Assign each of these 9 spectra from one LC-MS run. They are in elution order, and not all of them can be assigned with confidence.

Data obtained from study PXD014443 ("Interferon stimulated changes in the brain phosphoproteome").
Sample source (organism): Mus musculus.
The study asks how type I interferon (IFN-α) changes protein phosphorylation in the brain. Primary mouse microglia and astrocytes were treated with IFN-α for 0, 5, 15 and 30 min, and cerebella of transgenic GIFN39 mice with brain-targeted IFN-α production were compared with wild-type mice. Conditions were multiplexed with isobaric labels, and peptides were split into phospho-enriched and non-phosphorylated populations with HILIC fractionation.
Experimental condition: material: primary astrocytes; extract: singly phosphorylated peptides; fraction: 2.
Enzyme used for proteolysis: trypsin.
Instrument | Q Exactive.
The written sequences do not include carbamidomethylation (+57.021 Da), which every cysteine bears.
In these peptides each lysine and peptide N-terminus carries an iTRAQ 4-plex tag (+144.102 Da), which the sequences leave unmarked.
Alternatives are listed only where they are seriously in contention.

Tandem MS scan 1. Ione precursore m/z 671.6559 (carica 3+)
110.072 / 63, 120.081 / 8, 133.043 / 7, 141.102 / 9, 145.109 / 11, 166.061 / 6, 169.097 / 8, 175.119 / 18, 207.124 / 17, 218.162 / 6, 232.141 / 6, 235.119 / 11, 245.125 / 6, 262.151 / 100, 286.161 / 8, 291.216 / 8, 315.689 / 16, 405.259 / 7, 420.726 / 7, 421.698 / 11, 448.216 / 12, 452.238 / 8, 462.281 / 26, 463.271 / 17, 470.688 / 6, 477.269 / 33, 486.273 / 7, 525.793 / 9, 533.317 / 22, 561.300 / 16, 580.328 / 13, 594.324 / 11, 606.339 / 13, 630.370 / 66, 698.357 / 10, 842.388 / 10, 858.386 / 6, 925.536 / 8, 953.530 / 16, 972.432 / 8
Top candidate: SLS(+79.97)RS(+79.97)NSLPHPAGGGK (speculative, 35%); else SLS(+79.97)RSNS(+79.97)LPHPAGGGK (speculative, 25%); else SLSRS(+79.97)NS(+79.97)LPHPAGGGK (speculative, 25%)
The site of the modification is ambiguous.
Protein match: Dystrophia myotonica WD repeat-containing protein (Dmwd, Q08274)
Peak annotations for the leading candidate:
m/z 630.370: y6
m/z 110.072: imm H
m/z 462.281: y4
m/z 533.317: y5
m/z 315.689: y6^2
m/z 145.109: whole tag
m/z 291.216: y1
m/z 405.259: y3
m/z 232.141: b1

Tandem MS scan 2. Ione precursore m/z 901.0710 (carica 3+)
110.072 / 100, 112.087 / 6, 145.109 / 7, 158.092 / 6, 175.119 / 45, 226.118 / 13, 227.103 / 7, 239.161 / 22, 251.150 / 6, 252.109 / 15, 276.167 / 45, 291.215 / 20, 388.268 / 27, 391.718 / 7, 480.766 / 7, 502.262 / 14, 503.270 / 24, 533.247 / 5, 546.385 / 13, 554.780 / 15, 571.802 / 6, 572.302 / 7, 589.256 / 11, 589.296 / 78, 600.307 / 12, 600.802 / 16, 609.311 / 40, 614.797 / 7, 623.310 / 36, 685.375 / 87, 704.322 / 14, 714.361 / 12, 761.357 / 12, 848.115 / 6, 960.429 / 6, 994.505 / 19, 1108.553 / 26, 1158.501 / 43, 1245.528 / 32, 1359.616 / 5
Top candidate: SRDLS(+79.97)PPDNHLSPQNDDSPETR (firm, 99%)
PTMs: phosphorylation on S5 | Molecular formula: C104[13C]3H170N34[15N]O45P | Precursor mass error: +0.5 ppm | Cleavages seen: 8 of 21 | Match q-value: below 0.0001 | Protein match: E3 ubiquitin-protein ligase TRIM37 (Trim37, Q6PCX9) | Residues the ladder does not order: S1-D3, L4-L11, P13-D16, P19-E20
Peak annotations:
m/z 110.072: imm H
m/z 685.375: b5-H3PO4
m/z 589.296: y5
m/z 276.167: y2
m/z 175.119: y1
m/z 1158.501: y10
m/z 623.310: b10-H3PO4^2
m/z 1245.528: y11
m/z 1108.553: b9-H3PO4
m/z 503.270: b3
m/z 994.505: b8-H3PO4
m/z 252.109: internal NH
m/z 554.780: b9-H3PO4^2
m/z 502.262: y4
m/z 704.322: y6
m/z 226.118: internal PQ
m/z 145.109: whole tag
m/z 391.718: b6-H3PO4^2
m/z 227.103: internal PE
m/z 251.150: internal HL
m/z 112.087: imm R-NH3
m/z 158.092: y1-NH3
m/z 960.429: b7-NH3

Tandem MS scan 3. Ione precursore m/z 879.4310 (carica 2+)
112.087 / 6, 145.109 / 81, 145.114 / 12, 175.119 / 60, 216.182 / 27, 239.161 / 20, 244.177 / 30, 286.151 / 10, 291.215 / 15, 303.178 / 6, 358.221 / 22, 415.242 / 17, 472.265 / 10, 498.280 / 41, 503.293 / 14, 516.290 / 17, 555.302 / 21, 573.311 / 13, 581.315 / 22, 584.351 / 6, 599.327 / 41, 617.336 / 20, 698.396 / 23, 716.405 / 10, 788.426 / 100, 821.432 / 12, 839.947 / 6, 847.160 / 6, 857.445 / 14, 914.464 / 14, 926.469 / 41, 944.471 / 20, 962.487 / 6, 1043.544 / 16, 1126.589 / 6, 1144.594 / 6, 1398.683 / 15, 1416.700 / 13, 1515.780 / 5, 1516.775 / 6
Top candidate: VNGTTVSS(+79.97)PSTSLQR (firm, 98%)
PTMs: phosphorylation on S8 | Molecular formula: C66[13C]3H121N21[15N]O29P | Precursor mass error: -0.2 ppm | Cleavages seen: 10 of 14 | Protein match: Dystrophin (Dmd, P11531) | Residues the ladder does not order: S7-S8, P9-T11, S12-L13
Peak annotations:
m/z 788.426: y7
m/z 145.109: whole tag
m/z 175.119: y1
m/z 498.280: b4-H2O
m/z 599.327: b5-H2O
m/z 244.177: b1
m/z 216.182: a1
m/z 698.396: b6-H2O
m/z 358.221: b2
m/z 617.336: b5
m/z 944.471: y9-H3PO4
m/z 415.242: b3
m/z 516.290: b4
m/z 1043.544: y10-H3PO4
m/z 857.445: y8-H3PO4
m/z 503.293: y4
m/z 1416.700: y14-H3PO4
m/z 716.405: b6
m/z 286.151: y2-NH3
m/z 1144.594: y11-H3PO4
m/z 112.087: imm R-NH3
m/z 303.178: y2

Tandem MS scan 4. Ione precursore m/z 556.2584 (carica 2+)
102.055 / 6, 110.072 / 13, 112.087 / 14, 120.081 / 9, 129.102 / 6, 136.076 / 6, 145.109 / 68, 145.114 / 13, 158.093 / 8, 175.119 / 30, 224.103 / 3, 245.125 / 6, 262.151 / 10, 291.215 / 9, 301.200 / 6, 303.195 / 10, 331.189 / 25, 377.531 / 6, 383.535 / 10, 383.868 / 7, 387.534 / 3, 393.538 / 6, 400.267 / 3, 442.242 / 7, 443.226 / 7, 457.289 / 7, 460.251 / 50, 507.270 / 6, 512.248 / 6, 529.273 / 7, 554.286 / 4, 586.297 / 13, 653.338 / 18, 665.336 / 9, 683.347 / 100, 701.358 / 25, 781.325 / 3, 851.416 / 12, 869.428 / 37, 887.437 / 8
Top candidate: WPGS(+79.97)PTSR (firm, 99%)
PTMs: phosphorylation on S4 | Molecular formula: C43[13C]3H71N13[15N]O16P | Precursor mass error: +3.7 ppm | Cleavages seen: 4 of 7 | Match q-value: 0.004 | Protein match: Forkhead box protein O3 (Foxo3, Q9WVH4) | Residues the ladder does not order: P2-S4, P5-T6
Peak annotations:
m/z 683.347: y7-H3PO4
m/z 145.109: whole tag
m/z 460.251: y4
m/z 175.119: y1
m/z 331.189: b1
m/z 112.087: imm R-NH3
m/z 586.297: y6-H3PO4
m/z 303.195: a1
m/z 262.151: y2
m/z 158.093: y1-NH3
m/z 443.226: y4-NH3
m/z 529.273: y5-H3PO4
m/z 442.242: y4-H2O
m/z 507.270: precursor-H3PO4^2
m/z 245.125: y2-NH3
m/z 554.286: b4-H3PO4
m/z 781.325: y7

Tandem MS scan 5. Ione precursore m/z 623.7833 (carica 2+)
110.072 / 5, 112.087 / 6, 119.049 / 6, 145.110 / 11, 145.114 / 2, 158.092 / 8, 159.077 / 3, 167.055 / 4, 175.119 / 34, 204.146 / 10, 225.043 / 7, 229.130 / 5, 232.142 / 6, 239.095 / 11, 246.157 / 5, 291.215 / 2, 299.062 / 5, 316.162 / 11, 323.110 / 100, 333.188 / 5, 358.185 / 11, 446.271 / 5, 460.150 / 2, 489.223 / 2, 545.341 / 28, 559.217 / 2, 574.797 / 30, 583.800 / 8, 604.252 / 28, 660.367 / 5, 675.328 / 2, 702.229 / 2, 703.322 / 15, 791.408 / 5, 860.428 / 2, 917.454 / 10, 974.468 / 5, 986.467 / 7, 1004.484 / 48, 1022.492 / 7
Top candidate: SGS(+79.97)MDVISAR (firm, 99%)
PTMs: phosphorylation on S3 | Molecular formula: C44[13C]3H84N14[15N]O20PS | Precursor mass error: -2.1 ppm | Cleavages seen: 8 of 9 | Protein match: Protein Shroom3 (Shroom3, Q9QXN0) | Residues the ladder does not order: G2-S3
Peak annotations:
m/z 175.119: y1
m/z 574.797: precursor-H3PO4^2
m/z 545.341: y5
m/z 604.252: b5-H3PO4
m/z 703.322: b6-H3PO4
m/z 358.185: b3-H3PO4
m/z 316.162: y3-NH3
m/z 145.110: whole tag
m/z 917.454: y9-H3PO4
m/z 204.146: a1
m/z 158.092: y1-NH3
m/z 232.142: b1
m/z 112.087: imm R-NH3
m/z 660.367: y6
m/z 333.188: y3
m/z 229.130: y2-NH3
m/z 791.408: y7
m/z 246.157: y2
m/z 974.468: b9-H3PO4
m/z 446.271: y4
m/z 159.077: internal SA
m/z 860.428: y8-H3PO4
m/z 489.223: b4-H3PO4
m/z 702.229: b5

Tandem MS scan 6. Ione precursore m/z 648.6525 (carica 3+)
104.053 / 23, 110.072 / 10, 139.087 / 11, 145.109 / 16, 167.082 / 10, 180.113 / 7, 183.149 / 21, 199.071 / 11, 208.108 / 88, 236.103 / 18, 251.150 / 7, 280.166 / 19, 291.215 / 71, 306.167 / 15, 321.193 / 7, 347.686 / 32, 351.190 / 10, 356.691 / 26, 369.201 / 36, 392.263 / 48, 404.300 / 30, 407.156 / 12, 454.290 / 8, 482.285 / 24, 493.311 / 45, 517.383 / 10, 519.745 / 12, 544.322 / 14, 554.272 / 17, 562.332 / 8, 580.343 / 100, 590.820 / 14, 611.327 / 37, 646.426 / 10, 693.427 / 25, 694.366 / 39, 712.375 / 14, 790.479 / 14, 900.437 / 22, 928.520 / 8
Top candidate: SHLETMGSS(+79.97)PLSTTK (fair, 80%); else SHLETMGS(+79.97)SPLSTTK (speculative, 20%)
The site of the modification is ambiguous.
Protein match: Serine/threonine-protein kinase 11-interacting protein (Stk11ip, Q3TAA7)
Peak annotations for the leading candidate:
m/z 580.343: y4
m/z 291.215: y1
m/z 392.263: y2
m/z 493.311: y3
m/z 694.366: b5-H2O
m/z 611.327: b4
m/z 369.201: b2
m/z 347.686: b5-H2O^2
m/z 356.691: b5^2
m/z 693.427: y5
m/z 482.285: b3
m/z 104.053: imm M
m/z 900.437: b7
m/z 145.109: whole tag
m/z 306.167: b4^2
m/z 712.375: b5
m/z 790.479: y6
m/z 351.190: b2-H2O
m/z 110.072: imm H
m/z 454.290: a3
m/z 562.332: y4-H2O
m/z 251.150: internal HL

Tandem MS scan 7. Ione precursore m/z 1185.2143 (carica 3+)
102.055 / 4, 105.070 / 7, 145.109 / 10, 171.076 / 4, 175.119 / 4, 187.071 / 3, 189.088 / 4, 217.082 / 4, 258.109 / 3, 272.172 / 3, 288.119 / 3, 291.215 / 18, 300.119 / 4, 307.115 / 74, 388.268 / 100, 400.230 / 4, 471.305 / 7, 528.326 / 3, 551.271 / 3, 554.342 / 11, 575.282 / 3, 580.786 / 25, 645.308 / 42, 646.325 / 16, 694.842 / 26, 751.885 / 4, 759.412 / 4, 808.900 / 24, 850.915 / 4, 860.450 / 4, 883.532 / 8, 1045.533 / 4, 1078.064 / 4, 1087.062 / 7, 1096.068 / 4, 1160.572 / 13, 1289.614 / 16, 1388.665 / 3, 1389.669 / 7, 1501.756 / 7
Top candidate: ERTDLTQGDEVIDTTSEAGETSSTSETT(+79.97)PK (good, 85%)
PTMs: phosphorylation on T28 | Molecular formula: C135[13C]6H234N37[15N]2O65P | Precursor mass error: +3.6 ppm | Cleavages seen: 11 of 29 | Protein match: E3 SUMO-protein ligase RanBP2 (Ranbp2, Q9ERU9) | Residues the ladder does not order: E1-D4, Q7-G8, T14-T28
Peak annotations:
m/z 388.268: y2
m/z 645.308: b10^2
m/z 694.842: b11^2
m/z 580.786: b9^2
m/z 808.900: b13^2
m/z 291.215: y1
m/z 1289.614: b10
m/z 646.325: b4
m/z 1160.572: b9
m/z 145.109: whole tag
m/z 471.305: y3-H3PO4
m/z 1501.756: b12
m/z 171.076: internal TS-H2O
m/z 759.412: b5
m/z 1045.533: b8
m/z 217.082: internal TD
m/z 189.088: internal TS
m/z 850.915: b14-NH3^2
m/z 102.055: imm E
m/z 860.450: b6
m/z 551.271: y3-H2O
m/z 1388.665: b11
m/z 288.119: internal SEA
m/z 258.109: internal EAG
m/z 187.071: internal GE

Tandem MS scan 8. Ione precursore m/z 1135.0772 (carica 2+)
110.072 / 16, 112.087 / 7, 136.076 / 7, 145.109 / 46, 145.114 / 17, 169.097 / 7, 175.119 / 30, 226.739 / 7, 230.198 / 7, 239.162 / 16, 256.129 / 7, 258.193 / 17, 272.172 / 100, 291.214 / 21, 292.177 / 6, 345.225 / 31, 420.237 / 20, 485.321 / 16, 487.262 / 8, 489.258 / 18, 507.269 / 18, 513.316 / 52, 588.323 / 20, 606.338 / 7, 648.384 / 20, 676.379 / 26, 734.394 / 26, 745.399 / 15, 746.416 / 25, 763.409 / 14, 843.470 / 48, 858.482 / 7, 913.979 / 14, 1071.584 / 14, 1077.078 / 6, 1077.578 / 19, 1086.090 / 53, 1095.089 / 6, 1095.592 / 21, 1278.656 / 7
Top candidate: LSPAYSLGSLTGAS(+79.97)PRQSPR (tentative, 60%); else LSPAYSLGSLTGASPRQS(+79.97)PR (speculative, 15%); else LSPAYSLGS(+79.97)LTGASPRQSPR (speculative, 5%); else LSPAYSLGSLT(+79.97)GASPRQSPR (speculative, 5%)
The site of the modification is ambiguous.
Protein match: Pleckstrin homology-like domain family B member 1 (Phldb1, Q6PDH0)
Peak annotations for the leading candidate:
m/z 272.172: y2
m/z 1086.090: precursor-H3PO4^2
m/z 513.316: b4
m/z 145.109: whole tag
m/z 345.225: b2
m/z 175.119: y1
m/z 676.379: b5
m/z 648.384: a5
m/z 258.193: b1
m/z 485.321: a4
m/z 745.399: b6-H2O
m/z 913.979: y18-H3PO4^2
m/z 763.409: b6
m/z 487.262: y4
m/z 169.097: internal PA
m/z 858.482: b7-H2O
m/z 256.129: internal SPA
m/z 136.076: imm Y
m/z 112.087: imm R-NH3
m/z 230.198: a1

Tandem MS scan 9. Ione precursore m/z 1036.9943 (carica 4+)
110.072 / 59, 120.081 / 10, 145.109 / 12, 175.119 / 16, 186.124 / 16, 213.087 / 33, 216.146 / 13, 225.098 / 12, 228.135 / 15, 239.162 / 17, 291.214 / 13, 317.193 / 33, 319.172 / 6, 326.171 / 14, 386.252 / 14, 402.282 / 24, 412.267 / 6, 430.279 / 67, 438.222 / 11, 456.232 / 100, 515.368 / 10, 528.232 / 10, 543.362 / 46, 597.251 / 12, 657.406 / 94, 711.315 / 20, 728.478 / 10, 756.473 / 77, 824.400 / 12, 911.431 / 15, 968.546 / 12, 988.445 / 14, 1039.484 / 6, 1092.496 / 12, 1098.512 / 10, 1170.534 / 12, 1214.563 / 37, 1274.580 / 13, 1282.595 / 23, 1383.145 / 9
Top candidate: ATLLNVPDLSDSIHSANASERDDISEIQSLAS(+79.97)DHSGR (good, 85%)
PTMs: phosphorylation on S32 | Molecular formula: C165[13C]3H275N51[15N]O68P | Precursor mass error: +0.3 ppm | Cleavages seen: 10 of 36 | Protein match: Tight junction protein 1 (Tjp1, P39447) | Residues the ladder does not order: P7-D8, L9-D33, S35-G36
Peak annotations:
m/z 456.232: y4
m/z 657.406: b5
m/z 756.473: b6
m/z 430.279: b3
m/z 110.072: imm H
m/z 543.362: b4
m/z 213.087: internal PD
m/z 317.193: b2
m/z 402.282: a3
m/z 1282.595: y24-H3PO4^2
m/z 711.315: y7-H3PO4
m/z 175.119: y1
m/z 911.431: y9-H3PO4
m/z 228.135: internal LN
m/z 326.171: internal PDL
m/z 216.146: b1
m/z 1170.534: y22-H3PO4^2
m/z 824.400: y8-H3PO4
m/z 145.109: whole tag
m/z 225.098: internal HS
m/z 968.546: b8
m/z 438.222: y4-H2O
m/z 515.368: a4
m/z 528.232: internal PDLSD
m/z 728.478: a6
m/z 319.172: y3
m/z 1039.484: y10-H3PO4
m/z 412.267: b3-H2O